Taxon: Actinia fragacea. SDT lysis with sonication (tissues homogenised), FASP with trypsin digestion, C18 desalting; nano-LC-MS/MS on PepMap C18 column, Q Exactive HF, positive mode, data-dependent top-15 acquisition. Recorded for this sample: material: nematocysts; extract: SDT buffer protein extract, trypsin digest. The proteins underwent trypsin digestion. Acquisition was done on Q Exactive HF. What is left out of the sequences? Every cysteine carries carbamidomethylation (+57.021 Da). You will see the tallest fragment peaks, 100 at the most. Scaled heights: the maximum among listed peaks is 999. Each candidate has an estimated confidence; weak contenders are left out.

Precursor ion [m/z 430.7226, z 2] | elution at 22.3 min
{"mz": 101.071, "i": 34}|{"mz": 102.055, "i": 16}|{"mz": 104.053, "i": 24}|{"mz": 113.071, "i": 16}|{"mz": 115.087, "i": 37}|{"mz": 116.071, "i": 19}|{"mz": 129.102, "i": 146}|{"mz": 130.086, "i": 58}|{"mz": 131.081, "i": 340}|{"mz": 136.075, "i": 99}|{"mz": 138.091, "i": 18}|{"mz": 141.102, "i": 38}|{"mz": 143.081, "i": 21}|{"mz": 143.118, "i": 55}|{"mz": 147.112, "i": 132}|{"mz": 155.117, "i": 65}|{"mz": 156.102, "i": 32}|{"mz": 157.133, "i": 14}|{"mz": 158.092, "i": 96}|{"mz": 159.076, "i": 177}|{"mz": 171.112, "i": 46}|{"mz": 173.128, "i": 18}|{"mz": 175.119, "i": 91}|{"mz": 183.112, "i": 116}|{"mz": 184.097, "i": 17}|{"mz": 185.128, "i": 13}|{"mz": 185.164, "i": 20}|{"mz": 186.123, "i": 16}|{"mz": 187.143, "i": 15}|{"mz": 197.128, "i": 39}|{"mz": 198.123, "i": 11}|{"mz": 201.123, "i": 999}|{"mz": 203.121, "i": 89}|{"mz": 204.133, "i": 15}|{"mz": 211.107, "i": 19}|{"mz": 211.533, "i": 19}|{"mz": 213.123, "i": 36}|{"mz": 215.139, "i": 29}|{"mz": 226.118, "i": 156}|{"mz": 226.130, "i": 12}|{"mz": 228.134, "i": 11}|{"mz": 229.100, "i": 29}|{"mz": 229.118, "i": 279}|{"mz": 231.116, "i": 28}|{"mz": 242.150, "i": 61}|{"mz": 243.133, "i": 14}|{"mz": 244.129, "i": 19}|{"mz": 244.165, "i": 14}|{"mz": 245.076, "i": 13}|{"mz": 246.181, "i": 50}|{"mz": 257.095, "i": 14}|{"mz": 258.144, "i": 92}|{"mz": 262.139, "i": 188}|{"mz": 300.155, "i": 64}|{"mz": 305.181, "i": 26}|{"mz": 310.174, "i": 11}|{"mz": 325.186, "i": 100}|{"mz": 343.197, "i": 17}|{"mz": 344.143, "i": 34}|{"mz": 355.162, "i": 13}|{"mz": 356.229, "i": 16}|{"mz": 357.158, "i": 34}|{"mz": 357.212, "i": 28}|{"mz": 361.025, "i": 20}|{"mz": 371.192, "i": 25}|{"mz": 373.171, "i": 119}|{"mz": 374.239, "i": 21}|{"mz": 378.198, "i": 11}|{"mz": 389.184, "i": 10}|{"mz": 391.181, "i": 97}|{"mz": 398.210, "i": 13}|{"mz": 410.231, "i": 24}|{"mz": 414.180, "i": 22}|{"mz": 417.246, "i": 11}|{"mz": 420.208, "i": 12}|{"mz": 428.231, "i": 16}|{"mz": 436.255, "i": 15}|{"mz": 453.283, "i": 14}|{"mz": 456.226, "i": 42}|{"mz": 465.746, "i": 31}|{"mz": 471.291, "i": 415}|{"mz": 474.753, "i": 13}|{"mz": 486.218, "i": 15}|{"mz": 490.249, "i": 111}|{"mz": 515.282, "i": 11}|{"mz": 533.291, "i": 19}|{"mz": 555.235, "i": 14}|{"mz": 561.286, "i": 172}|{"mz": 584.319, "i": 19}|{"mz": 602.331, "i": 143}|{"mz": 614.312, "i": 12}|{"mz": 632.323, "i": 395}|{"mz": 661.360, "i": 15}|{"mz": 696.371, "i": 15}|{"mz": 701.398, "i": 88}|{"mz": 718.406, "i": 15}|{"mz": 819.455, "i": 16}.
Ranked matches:
- DLAAVEDK [99%]
Modifications: none
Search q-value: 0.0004
Observed mass: 859.431 Da
Assignments: 147.112 y1 | 262.139 y2 | 391.181 y3 | 490.249 y4 | 561.286 y5 | 632.323 y6 | 229.118 b2 | 300.155 b3 | 371.192 b4 | 129.102 y1-H2O | 130.086 y1-NH3 | 244.129 y2-H2O | 373.171 y3-H2O | 614.312 y6-H2O | 211.107 b2-H2O | 201.123 a2 | 343.197 a4 | 115.087 internal-AA-CO | 143.081 internal-AA | 143.118 internal-AV-CO | 157.133 internal-LA-CO | 171.112 internal-AV | 185.128 internal-LA | 242.150 internal-AAV | 245.076 internal-ED | 344.143 internal-VED | 102.055 imm. E